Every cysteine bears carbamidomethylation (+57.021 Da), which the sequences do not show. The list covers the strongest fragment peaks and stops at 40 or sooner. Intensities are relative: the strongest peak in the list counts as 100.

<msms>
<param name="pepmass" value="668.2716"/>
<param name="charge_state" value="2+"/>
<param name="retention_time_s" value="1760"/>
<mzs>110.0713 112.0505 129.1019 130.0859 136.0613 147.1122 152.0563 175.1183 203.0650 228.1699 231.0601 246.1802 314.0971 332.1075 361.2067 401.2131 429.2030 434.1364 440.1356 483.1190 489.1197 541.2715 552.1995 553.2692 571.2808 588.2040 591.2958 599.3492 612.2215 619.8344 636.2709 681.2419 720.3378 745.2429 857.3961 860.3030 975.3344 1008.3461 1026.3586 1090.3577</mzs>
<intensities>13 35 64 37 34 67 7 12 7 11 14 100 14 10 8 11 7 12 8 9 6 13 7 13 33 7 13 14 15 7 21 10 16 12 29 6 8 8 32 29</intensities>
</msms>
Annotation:
mz,ion
110.07,H immonium
129.10,y1-18
130.09,y1-17
147.11,y1
203.07,a2
228.17,y2-18
231.06,b2
246.18,y2
314.10,b3-18
332.11,b3
361.21,y3
429.20,y7^2
552.20,b5-64
591.30,y5
636.27,parent-64^2
681.24,b6-64
720.34,y6
745.24,b6
857.40,y7
975.33,b8
1026.36,b9-64
1090.36,b9
What it could be:
#1 DDTM(ox)HETEDVK: 99%
Modified residues: oxidation on M4; Molecular formula: C52H82N14O25S; Calculated monoisotopic mass: 1334.5296 Da; Backbone bonds with an ion: 8 of 10; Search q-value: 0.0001; Neutral mass: 1334.529 Da; Order not shown by the fragments: T7-E8

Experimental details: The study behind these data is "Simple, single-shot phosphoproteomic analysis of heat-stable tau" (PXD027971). Species in the dataset: Macaca mulatta and Rattus norvegicus. Cleaved with trypsin. Mass spectrometer: Q Exactive.